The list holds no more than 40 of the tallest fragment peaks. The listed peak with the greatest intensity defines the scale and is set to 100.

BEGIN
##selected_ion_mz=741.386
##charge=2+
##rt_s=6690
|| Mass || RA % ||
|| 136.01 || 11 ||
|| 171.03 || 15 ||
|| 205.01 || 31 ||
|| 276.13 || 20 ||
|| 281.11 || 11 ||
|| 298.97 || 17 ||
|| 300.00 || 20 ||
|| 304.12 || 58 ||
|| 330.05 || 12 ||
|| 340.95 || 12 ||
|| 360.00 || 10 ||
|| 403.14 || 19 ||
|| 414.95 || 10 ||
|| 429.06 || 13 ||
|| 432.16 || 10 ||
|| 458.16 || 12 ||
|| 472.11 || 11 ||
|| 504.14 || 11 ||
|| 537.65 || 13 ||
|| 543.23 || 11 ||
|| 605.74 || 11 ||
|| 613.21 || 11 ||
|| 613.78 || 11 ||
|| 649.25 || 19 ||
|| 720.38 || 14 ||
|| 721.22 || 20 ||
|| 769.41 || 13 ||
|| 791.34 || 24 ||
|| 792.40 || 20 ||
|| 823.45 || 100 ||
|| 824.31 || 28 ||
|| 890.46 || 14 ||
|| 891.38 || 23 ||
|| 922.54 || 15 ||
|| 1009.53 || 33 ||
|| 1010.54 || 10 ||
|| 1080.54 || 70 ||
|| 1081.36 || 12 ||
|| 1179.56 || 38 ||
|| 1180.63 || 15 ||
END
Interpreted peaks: 649.25 y6 | 720.38 y7 +A | 791.34 y8 +A | 890.46 y9 +V | 171.03 b2 +VA | 300.00 b3 +E | 429.06 b4 +E | 136.01 imm(Y)
Candidates, best first:
1) VAEEYVAAFGNLAK - 90%
Chemical formula: C68H104N16O21
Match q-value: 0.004
Protein's organism: Cupriavidus necator
Observed mass: 1480.757 Da

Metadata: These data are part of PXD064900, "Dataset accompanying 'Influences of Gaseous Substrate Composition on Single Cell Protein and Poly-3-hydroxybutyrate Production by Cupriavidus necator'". Sample: Cupriavidus necator H16. The sample: strain: H16 (ATCC 17699); material: cell pellet; medium: defined minimal medium DSM 55 modified. Protease: trypsin. What were the spectra measured on? Orbitrap Fusion Lumos. Expect fragment mass errors of up to 0.5 m/z.